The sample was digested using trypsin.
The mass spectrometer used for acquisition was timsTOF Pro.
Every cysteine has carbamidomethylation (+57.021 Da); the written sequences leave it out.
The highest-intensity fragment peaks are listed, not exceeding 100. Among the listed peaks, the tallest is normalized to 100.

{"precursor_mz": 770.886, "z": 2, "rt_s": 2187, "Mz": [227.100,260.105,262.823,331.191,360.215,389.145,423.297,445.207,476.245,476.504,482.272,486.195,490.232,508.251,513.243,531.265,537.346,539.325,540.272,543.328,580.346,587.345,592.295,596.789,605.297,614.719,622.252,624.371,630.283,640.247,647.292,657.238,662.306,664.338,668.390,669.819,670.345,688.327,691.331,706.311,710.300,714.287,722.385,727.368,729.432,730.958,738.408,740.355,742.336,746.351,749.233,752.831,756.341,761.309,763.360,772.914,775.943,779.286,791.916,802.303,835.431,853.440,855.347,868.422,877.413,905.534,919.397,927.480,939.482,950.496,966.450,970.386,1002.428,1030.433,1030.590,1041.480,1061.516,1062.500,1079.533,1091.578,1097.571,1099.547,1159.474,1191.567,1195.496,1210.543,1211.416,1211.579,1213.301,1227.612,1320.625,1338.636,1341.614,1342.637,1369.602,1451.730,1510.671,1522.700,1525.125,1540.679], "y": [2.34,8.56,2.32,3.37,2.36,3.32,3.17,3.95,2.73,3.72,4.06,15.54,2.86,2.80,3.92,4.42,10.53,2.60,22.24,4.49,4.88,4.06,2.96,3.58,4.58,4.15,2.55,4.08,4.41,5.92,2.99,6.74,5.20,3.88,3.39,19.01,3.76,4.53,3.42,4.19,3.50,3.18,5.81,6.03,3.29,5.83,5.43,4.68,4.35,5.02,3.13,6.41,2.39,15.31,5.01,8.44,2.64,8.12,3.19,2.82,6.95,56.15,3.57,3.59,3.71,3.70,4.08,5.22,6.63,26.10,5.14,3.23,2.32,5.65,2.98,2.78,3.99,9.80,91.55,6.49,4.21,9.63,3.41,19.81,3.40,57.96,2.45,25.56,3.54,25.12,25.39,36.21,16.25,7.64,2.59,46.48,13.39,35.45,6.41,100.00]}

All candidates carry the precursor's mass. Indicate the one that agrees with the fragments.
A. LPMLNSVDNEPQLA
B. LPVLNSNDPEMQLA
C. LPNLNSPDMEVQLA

B

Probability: 98%
Peak annotations:
* 331.191 = y(3)
* 423.297 = b(4)
* 445.207 = y(4)-17
* 537.346 = b(5)
* 624.371 = b(6)
* 688.327 = y(6)
* 738.408 = b(7)
* 835.431 = b(8)-18
* 853.440 = b(8)
* 950.496 = b(9)
* 1061.516 = b(10)-18
* 1062.500 = b(10)-17
* 1079.533 = b(10)
* 1320.625 = b(12)-18
* 1338.636 = b(12)
* 1451.730 = b(13)